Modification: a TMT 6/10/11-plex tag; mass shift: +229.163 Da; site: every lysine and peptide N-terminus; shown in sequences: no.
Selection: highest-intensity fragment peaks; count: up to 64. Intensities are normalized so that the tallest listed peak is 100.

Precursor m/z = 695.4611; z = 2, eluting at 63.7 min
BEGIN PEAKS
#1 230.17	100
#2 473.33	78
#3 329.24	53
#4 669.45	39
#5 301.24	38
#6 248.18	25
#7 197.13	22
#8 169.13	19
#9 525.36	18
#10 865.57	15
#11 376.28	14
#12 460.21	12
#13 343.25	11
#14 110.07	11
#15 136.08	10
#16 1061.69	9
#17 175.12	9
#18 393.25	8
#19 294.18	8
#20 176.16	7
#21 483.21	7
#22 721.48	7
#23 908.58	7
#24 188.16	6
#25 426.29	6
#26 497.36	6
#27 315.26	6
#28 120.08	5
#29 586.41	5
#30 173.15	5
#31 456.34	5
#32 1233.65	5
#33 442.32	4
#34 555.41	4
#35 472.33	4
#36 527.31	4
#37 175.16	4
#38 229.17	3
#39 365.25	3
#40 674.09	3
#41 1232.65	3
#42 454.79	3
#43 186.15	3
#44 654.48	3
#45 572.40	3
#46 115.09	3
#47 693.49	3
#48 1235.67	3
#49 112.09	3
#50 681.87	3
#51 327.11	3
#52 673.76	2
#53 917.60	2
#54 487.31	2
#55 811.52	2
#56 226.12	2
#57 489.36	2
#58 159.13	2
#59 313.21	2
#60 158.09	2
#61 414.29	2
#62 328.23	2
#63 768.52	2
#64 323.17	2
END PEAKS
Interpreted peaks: y1+ +K = 376.28, y2+ +P = 473.33, y3+ +V = 572.40, y4+ +P = 669.45, y5+ +V = 768.52, y6+ +P = 865.57, y8+ +PV = 1061.69, b1+ +V = 329.24, b2+ +P = 426.29, b3+ +V = 525.36, b5+ +PV = 721.48, b7+ +PV = 917.60, a1+ = 301.24, a3+ = 497.36, a5+ = 693.49, internal-PV-CO = 169.13, internal-PV = 197.13, internal-PVP = 294.18, internal-PVPV = 393.25, tag ion = 230.17
Potential peptides:
1) VPVPVPVPK (0.99)
Modifications: only the fixed ones | Molecular formula: C62[13C]8H118N12[15N]2O14 | Calculated monoisotopic mass: 1388.9161 Da | Precursor error: -6.1 ppm | Matched intensity: 68% | Bond coverage: 8 of 8 | From protein: Titin (TTN, A0A5F5PKC5) | Organism: Equus caballus

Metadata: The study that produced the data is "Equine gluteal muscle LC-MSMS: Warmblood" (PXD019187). Species: Equus caballus. Proteins were cut into peptides with trypsin. For these measurements the instrument was Q Exactive HF.